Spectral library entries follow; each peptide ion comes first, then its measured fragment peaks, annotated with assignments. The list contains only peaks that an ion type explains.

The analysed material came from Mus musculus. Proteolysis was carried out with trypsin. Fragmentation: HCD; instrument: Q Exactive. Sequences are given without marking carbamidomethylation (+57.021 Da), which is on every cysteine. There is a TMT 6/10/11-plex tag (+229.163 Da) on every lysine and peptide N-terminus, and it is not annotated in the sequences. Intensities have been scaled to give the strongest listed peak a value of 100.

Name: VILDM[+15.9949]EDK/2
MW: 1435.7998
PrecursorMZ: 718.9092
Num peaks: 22
102.055 2 imm(E)
230.170 100 intact tag
301.244 33 a1
329.239 56 b1
376.276 55 y1
414.328 7 a2
442.323 30 b2
491.303 9 y2
527.413 2 a3
555.407 10 b3
602.336 3 y3-H2O
620.344 5 y3
642.439 5 a4
670.434 29 b4
686.908 51 parent-CH4SO++
703.383 25 y4-CH4SO
753.472 2 b5-CH4SO
818.411 9 y5-CH4SO
882.518 3 b6-CH4SO
931.494 9 y6-CH4SO
997.541 10 b7-CH4SO
1044.578 10 y7-CH4SO
P(correct): 99%

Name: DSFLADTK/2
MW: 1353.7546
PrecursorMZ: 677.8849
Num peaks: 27
120.081 2 imm(F)
230.170 85 intact tag
235.108 2 SF internal
345.197 39 b1
376.276 33 y1
404.235 16 a2
414.218 2 b2-H2O
432.230 33 b2
459.312 1 y2-H2O
477.324 100 y2
551.303 24 a3
561.288 4 b3-H2O
574.342 1 y3-H2O
579.298 36 b3
592.349 11 y3
663.387 14 y4
664.389 17 a4
668.881 3 parent-H2O++
669.382 4 parent-H2O++ iso1
692.382 30 b4
763.418 14 b5
776.472 9 y5
878.446 45 b6
923.539 2 y6
979.490 3 b7
992.568 1 y7-H2O
1010.574 8 y7
P(correct): 99%

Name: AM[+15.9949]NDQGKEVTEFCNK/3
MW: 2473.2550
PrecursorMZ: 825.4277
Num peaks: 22
230.170 100 intact tag
273.213 17 a1
301.207 19 b1
376.276 16 y1
384.244 7 b2-CH4SO
490.319 11 y2
498.289 5 b3-CH4SO
613.315 50 b4-CH4SO
650.349 14 y3
677.313 4 b4
741.373 4 b5-CH4SO
797.417 13 y4
798.422 20 y9-NH3++
804.093 42 parent-CH4SO+++
835.455 4 y10++
890.972 11 y11-NH3++
899.483 10 y11++
899.984 12 y11++ iso1
926.461 11 y5
1027.509 15 y6
1126.576 8 y7
1255.622 5 y8
P(correct): 99%